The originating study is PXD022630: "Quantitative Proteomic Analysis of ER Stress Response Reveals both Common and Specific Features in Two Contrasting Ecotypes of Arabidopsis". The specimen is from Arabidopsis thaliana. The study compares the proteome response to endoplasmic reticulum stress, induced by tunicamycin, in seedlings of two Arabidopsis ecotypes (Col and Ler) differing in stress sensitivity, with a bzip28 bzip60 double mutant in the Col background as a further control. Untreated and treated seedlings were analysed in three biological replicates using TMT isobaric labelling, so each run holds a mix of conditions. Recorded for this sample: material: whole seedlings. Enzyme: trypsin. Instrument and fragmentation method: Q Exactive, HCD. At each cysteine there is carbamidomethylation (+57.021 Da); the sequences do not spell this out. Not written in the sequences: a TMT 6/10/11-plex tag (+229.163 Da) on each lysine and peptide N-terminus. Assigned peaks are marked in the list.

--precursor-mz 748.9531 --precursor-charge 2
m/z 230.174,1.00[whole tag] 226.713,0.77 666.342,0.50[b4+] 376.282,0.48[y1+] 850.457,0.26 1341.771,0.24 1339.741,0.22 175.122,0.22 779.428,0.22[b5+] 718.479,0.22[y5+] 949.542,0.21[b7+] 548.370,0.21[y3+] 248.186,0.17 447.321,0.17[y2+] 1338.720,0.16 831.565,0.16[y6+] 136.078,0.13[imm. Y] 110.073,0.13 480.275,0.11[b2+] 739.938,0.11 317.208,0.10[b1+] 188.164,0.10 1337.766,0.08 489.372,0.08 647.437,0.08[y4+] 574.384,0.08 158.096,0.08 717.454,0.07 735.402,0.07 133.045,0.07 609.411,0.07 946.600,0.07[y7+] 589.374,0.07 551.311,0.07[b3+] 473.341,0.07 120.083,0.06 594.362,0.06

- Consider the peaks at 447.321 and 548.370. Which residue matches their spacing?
  The two peaks differ by 101.049; this matches threonine (T), residue mass 101.048.

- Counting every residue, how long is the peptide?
  Peptide length = 10 residues.

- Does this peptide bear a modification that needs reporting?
  No.

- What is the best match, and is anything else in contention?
    SYADIAVTAK, probability 99%

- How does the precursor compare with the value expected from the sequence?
  +17.7 ppm, based on a calculated m/z of 748.9399.

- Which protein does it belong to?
  24-methylenesterol C-methyltransferase 3 (SMT3, Q94JS4), residues 260 to 269.

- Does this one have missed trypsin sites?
  No missed cleavages.